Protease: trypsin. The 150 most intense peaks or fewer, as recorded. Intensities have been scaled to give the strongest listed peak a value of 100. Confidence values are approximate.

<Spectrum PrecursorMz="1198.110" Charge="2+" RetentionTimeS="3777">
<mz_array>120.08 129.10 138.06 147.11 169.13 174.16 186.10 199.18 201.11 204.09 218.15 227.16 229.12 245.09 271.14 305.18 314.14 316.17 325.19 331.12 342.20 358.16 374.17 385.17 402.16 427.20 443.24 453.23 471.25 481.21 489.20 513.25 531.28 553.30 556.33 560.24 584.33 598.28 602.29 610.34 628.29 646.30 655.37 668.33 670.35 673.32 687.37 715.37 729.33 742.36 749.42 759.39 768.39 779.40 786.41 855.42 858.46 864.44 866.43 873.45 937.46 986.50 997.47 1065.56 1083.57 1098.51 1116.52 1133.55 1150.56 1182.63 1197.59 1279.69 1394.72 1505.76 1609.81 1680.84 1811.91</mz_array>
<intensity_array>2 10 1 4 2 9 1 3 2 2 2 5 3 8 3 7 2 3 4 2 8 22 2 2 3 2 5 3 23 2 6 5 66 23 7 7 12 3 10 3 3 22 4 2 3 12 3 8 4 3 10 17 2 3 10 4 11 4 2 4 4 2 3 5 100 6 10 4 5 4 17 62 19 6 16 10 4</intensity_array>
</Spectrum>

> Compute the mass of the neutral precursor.
From (m/z − 1.00728) × 2 we get 2394.205 Da.

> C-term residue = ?
Lysine, K.

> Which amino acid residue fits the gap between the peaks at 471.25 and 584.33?
Gap of 113.08 observed, consistent with residue mass 113.08 for leucine or isoleucine (L/I).

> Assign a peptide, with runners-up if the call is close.
1) LLDELMASQDPVPQVLDPESAK: 0.99

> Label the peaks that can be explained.
y1-18 at 129.10, a2 at 199.18, y2 at 218.15, LD internal at 229.12, y3 at 305.18, PES internal at 314.14, LMA internal at 316.17, VPQ internal at 325.19, SQD internal at 331.12, b3 at 342.20, LDE internal at 358.16, ELM internal at 374.17, PESA internal at 385.17, ASQD internal at 402.16, b4-18 at 453.23, b4 at 471.25, DELM internal at 489.20, y5 at 531.28, PQVLD internal at 553.30, a5 at 556.33, b5 at 584.33, y6-18 at 628.29, y6 at 646.30, b6 at 715.37, y7-17 at 742.36, y7 at 759.39, b7-18 at 768.39, b7 at 786.41, y8 at 858.46, y10-18 at 1065.56, y10 at 1083.57, b10-18 at 1098.51, b10 at 1116.52, y12 at 1279.69, y13 at 1394.72, y14-17 at 1505.76, y15 at 1609.81, y16 at 1680.84

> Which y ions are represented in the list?
y2, y3, y5, y6, y7, y8, y10, y12, y13, y15 and y16.

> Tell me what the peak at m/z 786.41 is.
At m/z 786.41 the ion is b7, which denotes the first 7 residues (LLDELMA), charge 1+.

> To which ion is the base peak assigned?
The ion y10 gives the peak at m/z 1083.57; it corresponds to the last 10 residues (PQVLDPESAK), charge 1+.